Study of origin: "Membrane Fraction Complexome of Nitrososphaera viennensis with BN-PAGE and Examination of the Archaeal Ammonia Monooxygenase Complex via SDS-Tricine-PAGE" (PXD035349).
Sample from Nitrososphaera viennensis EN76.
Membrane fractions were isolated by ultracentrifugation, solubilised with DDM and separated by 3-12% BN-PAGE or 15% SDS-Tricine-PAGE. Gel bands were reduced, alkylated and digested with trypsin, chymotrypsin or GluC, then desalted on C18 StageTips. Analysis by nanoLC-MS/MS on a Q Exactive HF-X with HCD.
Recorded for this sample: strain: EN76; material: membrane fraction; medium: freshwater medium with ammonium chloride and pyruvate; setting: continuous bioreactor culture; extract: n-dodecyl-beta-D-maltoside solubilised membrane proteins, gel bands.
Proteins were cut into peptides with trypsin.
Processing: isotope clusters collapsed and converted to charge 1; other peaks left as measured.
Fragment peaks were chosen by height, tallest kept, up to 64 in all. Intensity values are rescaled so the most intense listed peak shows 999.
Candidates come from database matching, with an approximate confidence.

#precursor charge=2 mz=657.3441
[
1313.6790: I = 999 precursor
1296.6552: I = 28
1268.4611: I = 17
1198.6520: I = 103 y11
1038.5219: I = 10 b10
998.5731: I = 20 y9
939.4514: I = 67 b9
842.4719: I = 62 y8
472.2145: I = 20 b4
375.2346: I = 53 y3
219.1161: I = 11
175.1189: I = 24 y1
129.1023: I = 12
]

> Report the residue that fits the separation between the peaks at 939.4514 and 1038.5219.
The gap comes to 99.0705. The residue that fits is valine (V), residue mass 99.0684.

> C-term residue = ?
Arginine, symbol R.

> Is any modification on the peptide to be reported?
Nope.

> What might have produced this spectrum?
DAERPAALDVTR
Match confidence: almost certain
Alternative assignments: nothing close

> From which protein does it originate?
Flagellin (flaB2, A0A060HIR5), residues 179 to 190.